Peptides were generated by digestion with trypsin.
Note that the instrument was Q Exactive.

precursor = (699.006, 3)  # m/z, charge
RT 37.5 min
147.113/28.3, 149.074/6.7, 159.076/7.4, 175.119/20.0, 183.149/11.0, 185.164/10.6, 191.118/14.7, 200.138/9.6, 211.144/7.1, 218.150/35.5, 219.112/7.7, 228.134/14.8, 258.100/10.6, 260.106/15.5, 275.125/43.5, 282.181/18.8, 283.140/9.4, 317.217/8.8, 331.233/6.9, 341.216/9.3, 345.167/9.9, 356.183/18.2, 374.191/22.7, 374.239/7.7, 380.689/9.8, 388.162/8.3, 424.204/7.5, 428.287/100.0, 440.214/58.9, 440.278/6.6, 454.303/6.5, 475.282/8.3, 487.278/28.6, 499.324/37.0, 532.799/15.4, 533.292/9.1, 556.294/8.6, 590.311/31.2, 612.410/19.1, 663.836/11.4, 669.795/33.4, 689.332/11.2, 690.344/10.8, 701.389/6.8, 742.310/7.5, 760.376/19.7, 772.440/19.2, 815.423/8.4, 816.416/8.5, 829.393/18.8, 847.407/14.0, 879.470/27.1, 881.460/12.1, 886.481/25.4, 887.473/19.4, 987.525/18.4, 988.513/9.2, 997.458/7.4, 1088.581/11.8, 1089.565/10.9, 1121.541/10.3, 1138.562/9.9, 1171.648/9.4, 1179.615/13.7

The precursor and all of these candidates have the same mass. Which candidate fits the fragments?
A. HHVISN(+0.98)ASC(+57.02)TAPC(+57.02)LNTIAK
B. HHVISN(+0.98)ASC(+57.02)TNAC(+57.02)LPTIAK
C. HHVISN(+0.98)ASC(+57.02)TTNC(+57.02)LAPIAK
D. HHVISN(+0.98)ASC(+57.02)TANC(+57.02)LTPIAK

HHVISN(+0.98)ASC(+57.02)TTNC(+57.02)LAPIAK (C). The matched b and y ions number 14 for A, 14 for B, 20 for C and 15 for D.

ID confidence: very high, 98%
Assigned peaks: y1 = 147.11 | y2 = 218.15 | y3 = 331.23 | y4 = 428.29 | y5 = 499.32 | y6 = 612.41 | y7 = 772.44 | y8 = 886.48 | y9 = 987.53 | y10 = 1088.58 | b2 = 275.13 | b3 = 374.19 | b4 = 487.28 | b6 = 689.33 | b6^2+ = 345.17 | b7 = 760.38 | b7^2+ = 380.69 | b8 = 847.41 | b8^2+ = 424.20 | b13^2+ = 742.31 | y2-H2O = 200.14 | b3-H2O = 356.18 | b5-H2O = 556.29 | b8-H2O = 829.39 | internal-AS = 159.08 | internal-PI-CO = 183.15 | internal-PI = 211.14 | internal-LAP = 282.18 | internal-NC(+57.02)L = 388.16